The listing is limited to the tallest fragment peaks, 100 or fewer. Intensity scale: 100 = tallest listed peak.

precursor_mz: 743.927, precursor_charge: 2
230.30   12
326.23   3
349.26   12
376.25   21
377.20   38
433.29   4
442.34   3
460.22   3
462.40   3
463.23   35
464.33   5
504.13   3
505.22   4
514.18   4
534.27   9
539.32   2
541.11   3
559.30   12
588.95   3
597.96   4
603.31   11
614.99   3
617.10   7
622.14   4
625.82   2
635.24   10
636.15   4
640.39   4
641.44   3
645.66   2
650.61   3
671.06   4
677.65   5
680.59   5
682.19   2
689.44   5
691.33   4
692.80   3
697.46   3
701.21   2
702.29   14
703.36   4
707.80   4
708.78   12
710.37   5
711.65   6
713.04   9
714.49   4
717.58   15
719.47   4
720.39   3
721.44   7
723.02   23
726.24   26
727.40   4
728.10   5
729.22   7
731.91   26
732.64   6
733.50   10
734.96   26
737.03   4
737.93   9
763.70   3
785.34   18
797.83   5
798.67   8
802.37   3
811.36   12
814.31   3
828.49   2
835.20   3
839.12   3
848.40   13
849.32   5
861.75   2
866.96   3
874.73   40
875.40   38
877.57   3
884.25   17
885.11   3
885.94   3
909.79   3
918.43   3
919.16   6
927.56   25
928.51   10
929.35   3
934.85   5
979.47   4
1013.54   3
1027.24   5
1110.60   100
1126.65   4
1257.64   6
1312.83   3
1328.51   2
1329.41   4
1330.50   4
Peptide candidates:
1. [+229.1629]-FPEVPEVVVSR, probability 0.99
Chemical formula: C66[13C]4H112N15[15N]O19 | Bond coverage: 8 of 10 | From protein: TGF-beta-activated kinase 1 and MAP3K7-binding protein 2 (Tab2, Q99K90) | Residues: 20-30 | Order not fixed by the main ion series: P5-E6, V9-S10
Matched peaks: y10 = 1110.60 | b1 = 377.20 | p-H2O++ = 734.96 | y7 = 785.34 | b4 = 702.29 | y5 = 559.30 | a1 = 349.26 | b3 = 603.31 | b6 = 928.51 | b8 = 1126.65 | b4 iso1 = 703.36 | b6 iso1 = 929.35 | y9 = 1013.54 | y4 = 460.22 | b10 = 1312.83

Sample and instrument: The material is from Mus musculus. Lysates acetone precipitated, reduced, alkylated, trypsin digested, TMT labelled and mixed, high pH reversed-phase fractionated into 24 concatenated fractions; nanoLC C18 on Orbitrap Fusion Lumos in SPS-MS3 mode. Cleaved with trypsin. Tandem mass spectra were obtained by CID. Fragment tolerance: 0.5 m/z.